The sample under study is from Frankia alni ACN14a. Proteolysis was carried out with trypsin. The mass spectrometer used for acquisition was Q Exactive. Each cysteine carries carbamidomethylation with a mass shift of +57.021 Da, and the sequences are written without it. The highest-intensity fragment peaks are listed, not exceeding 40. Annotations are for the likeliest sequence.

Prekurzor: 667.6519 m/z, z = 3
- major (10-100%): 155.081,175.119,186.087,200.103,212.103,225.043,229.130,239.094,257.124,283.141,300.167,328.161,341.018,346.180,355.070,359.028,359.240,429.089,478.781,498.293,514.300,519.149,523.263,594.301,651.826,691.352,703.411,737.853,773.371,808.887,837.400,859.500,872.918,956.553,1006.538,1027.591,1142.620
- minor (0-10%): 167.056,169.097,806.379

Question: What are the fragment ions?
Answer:
175.119	y1 +R
359.240	y3 +AI
703.411	y6 +TKD
859.500	y8 +GV
956.553	y9 +P
478.781	y9^2+
1027.591	y10 +A
514.300	y10^2+
1142.620	y11 +D
651.826	y12^2+ +C
737.853	y14^2+ +GD
773.371	y15^2+ +A
808.887	y16^2+ +A
837.400	y17^2+ +G
872.918	y18^2+ +A
186.087	b3 +AGG
257.124	b4 +A
328.161	b5 +A
229.130	a4
300.167	a5
155.081	int PG
169.097	int AP
200.103	int GAA

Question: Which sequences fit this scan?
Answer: AGGAAGAAGDCDAPGVTKDAIR (confidence 99%)